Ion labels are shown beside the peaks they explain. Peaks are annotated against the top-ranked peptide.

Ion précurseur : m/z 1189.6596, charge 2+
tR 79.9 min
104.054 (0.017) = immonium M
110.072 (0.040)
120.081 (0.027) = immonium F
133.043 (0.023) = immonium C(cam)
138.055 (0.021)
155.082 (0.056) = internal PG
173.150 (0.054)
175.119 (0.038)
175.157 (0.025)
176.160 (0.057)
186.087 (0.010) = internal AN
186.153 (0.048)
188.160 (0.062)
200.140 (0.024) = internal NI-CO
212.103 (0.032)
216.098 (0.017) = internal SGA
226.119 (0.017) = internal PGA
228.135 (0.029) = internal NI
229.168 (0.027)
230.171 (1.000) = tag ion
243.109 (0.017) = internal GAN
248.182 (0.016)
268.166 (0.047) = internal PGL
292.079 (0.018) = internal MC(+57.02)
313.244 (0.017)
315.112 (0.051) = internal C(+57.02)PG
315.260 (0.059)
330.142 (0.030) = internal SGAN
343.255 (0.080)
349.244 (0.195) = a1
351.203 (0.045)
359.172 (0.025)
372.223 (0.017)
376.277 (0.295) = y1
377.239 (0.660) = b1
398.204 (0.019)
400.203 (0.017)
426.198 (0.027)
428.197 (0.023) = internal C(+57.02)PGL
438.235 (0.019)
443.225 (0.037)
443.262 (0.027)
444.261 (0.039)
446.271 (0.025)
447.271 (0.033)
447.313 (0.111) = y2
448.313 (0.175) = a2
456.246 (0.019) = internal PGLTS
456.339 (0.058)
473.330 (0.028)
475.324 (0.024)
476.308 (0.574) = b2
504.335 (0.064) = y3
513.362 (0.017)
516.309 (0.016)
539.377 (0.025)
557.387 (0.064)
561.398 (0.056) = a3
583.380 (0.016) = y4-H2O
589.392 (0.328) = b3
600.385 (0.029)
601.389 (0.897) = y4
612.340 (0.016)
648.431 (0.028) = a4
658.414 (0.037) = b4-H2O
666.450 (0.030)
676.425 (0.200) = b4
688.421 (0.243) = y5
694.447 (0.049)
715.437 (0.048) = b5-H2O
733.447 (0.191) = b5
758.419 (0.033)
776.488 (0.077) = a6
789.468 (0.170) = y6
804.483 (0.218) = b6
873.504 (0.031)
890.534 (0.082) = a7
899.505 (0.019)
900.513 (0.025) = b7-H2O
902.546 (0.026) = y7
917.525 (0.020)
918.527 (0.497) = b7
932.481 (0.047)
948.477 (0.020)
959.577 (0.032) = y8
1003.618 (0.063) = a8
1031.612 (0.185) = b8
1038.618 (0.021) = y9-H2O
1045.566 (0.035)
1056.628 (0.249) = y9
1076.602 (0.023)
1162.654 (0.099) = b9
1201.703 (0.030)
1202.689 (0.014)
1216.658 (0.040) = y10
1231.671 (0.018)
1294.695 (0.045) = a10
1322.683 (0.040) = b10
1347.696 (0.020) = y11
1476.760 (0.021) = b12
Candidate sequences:
1. (+229.16)-FVLSGANIMC(+57.02)PGLTSPGAK(+229.16) [99%]
Chemical formula: C100[13C]8H178N24[15N]2O29S2 | Calculated mass: 2377.2904 Da | Neutral mass: 2377.305 Da

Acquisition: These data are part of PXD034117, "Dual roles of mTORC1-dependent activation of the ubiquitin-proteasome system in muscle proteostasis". This one is from Mus musculus. Conditions of this sample: material: skeletal muscle. Protease: trypsin. Mass spectrometer: Q Exactive HF.